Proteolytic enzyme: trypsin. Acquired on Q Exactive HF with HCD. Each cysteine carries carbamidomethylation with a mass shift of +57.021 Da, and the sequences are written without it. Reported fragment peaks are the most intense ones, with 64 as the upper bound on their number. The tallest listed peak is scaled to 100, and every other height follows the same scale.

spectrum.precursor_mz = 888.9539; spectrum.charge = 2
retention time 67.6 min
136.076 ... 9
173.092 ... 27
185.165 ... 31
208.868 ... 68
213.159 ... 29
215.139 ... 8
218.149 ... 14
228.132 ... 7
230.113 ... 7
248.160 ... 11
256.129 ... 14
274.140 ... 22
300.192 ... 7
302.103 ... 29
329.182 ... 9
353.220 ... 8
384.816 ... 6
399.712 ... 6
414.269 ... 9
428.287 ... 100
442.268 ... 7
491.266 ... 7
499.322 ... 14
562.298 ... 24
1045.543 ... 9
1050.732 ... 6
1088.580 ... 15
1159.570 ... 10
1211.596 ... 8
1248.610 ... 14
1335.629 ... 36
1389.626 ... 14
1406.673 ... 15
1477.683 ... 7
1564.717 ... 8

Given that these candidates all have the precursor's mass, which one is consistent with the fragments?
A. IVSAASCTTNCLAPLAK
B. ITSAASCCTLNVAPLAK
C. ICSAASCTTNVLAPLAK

A, IVSAASCTTNCLAPLAK. Matched b and y ion counts: 11 for A, 4 for B and 3 for C.

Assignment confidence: confident
Fragment matches:
m/z 185.165: a2
m/z 213.159: b2
m/z 218.149: y2
m/z 230.113: int(SAA)
m/z 300.192: b3
m/z 329.182: int(VSAA)
m/z 353.220: b4-H2O
m/z 414.269: a5
m/z 428.287: y4
m/z 442.268: b5
m/z 499.322: y5
m/z 1088.580: y10
m/z 1248.610: y11
m/z 1335.629: y12
m/z 1389.626: y13-NH3
m/z 1406.673: y13
m/z 1564.717: y15